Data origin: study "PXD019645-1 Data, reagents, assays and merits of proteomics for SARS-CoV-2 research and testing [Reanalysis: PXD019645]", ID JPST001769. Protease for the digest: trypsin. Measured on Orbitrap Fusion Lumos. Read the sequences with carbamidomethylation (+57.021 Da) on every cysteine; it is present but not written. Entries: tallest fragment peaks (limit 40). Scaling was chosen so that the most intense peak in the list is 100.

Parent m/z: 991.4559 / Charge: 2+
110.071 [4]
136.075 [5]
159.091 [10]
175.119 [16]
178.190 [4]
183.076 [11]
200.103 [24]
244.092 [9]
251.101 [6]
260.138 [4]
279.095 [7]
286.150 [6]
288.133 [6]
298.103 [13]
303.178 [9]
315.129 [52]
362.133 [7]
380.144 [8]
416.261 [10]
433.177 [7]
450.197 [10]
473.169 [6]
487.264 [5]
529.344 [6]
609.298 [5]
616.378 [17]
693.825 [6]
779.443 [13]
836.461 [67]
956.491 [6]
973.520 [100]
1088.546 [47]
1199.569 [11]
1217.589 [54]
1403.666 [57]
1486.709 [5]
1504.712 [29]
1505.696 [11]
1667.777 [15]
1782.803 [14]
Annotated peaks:
m/z 175.119: y1 +R
m/z 303.178: y2 +Q
m/z 416.261: y3 +I
m/z 529.344: y4 +L
m/z 616.378: y5 +S
m/z 779.443: y6 +Y
m/z 836.461: y7 +G
m/z 973.520: y8 +H
m/z 487.264: y8^2
m/z 1088.546: y9 +D
m/z 1217.589: y10 +E
m/z 609.298: y10^2
m/z 1403.666: y11 +W
m/z 1504.712: y12 +T
m/z 1667.777: y13 +Y
m/z 1782.803: y14 +D
m/z 200.103: b2 +AQ
m/z 315.129: b3 +D
m/z 286.150: y2-NH3
m/z 956.491: y8-NH3
m/z 1199.569: y10-H2O
m/z 693.825: y11-NH3^2
m/z 1486.709: y12-H2O
m/z 183.076: b2-NH3
m/z 298.103: b3-NH3
m/z 244.092: internal QD
m/z 251.101: internal YS
m/z 260.138: internal TW-CO
m/z 279.095: internal DY
m/z 288.133: internal TW
m/z 362.133: internal DYT-H2O
m/z 380.144: internal DYT
m/z 110.071: imm(H)
m/z 136.075: imm(Y)
m/z 159.091: imm(W)
Matches:
1. AQDYTWEDHGYSLIQR, probability 0.99
Modifications: none | Backbone bonds with an ion: 14 of 15 | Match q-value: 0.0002 | Precursor neutral mass: 1980.897 Da